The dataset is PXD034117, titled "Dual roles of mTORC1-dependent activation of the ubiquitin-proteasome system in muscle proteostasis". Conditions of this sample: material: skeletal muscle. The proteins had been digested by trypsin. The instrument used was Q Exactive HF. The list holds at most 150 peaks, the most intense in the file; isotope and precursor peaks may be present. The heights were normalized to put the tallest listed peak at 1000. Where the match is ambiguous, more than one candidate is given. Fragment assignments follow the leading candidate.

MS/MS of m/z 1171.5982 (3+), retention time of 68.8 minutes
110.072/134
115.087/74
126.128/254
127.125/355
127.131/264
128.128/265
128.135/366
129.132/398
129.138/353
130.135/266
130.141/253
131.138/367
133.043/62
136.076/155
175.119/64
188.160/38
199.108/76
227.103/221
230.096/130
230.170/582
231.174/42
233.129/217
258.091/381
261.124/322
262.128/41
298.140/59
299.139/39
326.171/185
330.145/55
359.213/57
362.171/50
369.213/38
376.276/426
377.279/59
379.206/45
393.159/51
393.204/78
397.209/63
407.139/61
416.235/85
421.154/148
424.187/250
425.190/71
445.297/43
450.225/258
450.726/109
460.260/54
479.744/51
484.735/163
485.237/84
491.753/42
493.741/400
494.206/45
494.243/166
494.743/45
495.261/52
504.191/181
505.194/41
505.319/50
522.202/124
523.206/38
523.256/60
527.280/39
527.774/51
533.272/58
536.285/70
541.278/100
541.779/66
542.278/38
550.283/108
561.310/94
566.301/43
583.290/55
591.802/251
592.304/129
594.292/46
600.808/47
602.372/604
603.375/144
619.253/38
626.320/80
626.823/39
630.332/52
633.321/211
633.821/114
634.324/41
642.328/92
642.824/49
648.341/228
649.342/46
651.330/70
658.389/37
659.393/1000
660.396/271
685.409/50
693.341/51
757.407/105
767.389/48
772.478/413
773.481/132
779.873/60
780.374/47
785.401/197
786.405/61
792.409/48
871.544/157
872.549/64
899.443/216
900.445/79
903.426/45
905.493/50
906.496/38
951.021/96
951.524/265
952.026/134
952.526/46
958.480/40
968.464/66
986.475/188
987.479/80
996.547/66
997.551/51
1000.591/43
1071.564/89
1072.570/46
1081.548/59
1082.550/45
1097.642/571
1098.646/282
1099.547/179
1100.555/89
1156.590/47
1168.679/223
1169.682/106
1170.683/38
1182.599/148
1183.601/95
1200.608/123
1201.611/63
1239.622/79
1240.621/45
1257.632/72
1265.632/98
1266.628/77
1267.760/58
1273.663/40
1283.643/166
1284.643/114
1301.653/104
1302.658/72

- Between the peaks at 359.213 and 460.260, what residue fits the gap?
  The difference is 101.047, which corresponds to threonine (T), residue mass 101.048.

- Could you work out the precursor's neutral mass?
  Neutral mass = 3 × (m/z − 1.00728) = 3511.773 Da.

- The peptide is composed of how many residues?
  Its length is 27 residues.

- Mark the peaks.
  376.28  y_1 +K[TMT6plex]
505.32  y_2 +E
602.37  y_3 +P
659.39  y_4 +G
772.48  y_5 +L
871.54  y_6 +V
1000.59  y_7 +E
1097.64  y_8 +P
1168.68  y_9 +A
359.21  b_1 +[TMT6plex]-E
460.26  b_2 +T
561.31  b_3 +T
648.34  b_4 +S
785.40  b_5 +H
393.20  b_5++
899.44  b_6 +N
450.23  b_6++
986.48  b_7 +S
493.74  b_7++
550.28  b_8++ +L
1200.61  b_9 +T
600.81  b_9++
1301.65  b_10 +T
651.33  b_10++
779.87  b_12++ +PC[Carbamidomethyl]
630.33  b_4-H2O
767.39  b_5-H2O
968.46  b_7-H2O
484.74  b_7-H2O++
1081.55  b_8-H2O
541.28  b_8-H2O++
1182.60  b_9-H2O
591.80  b_9-H2O++
1283.64  b_10-H2O
642.33  b_10-H2O++
757.41  a_5
958.48  a_7
1273.66  a_10
199.11  int TP
227.10  int PE
230.10  int PC[Carbamidomethyl]-CO
233.13  int PY-CO
258.09  int PC[Carbamidomethyl]
261.12  int PY
298.14  int APE
326.17  int PEV
362.17  int YTP
397.21  int VAPE
421.15  int PC[Carbamidomethyl]Y
424.19  int PYY
522.20  int TPC[Carbamidomethyl]Y
523.26  int PYYV
594.29  int PYYVA
619.25  int PC[Carbamidomethyl]YTP
110.07  Imm-H
133.04  Imm-C(cam)
136.08  Imm-Y
230.17  whole tag
126.13  reporter ion
127.13  reporter ion
127.13  reporter ion
128.13  reporter ion
128.14  reporter ion
129.13  reporter ion
129.14  reporter ion
130.14  reporter ion
130.14  reporter ion
131.14  reporter ion
231.17  whole tag isotope
262.13  int PY isotope
377.28  y_1 isotope
425.19  int PYY isotope
450.73  b_6++ isotope
485.24  b_7-H2O++ isotope
494.24  b_7++ isotope
494.74  b_7++ 2nd isotope
523.21  int TPC[Carbamidomethyl]Y isotope
541.78  b_8-H2O++ isotope
542.28  b_8-H2O++ 2nd isotope
592.30  b_9-H2O++ isotope
603.38  y_3 isotope
642.82  b_10-H2O++ isotope
649.34  b_4 isotope
660.40  y_4 isotope
773.48  y_5 isotope
780.37  b_12++ isotope
786.41  b_5 isotope
872.55  y_6 isotope
900.45  b_6 isotope
987.48  b_7 isotope
1082.55  b_8-H2O isotope
1098.65  y_8 isotope
1169.68  y_9 isotope
1170.68  y_9 2nd isotope
1183.60  b_9-H2O isotope
1201.61  b_9 isotope
1284.64  b_10-H2O isotope
1302.66  b_10 isotope

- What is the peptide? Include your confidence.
  [TMT6plex]-ETTSHNSLTTPC[Carbamidomethyl]YTPYYVAPEVLGPEK[TMT6plex] (99%)

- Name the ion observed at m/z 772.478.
  It is y_5 at m/z 772.478: the last 5 residues (LGPEK), charge 1+.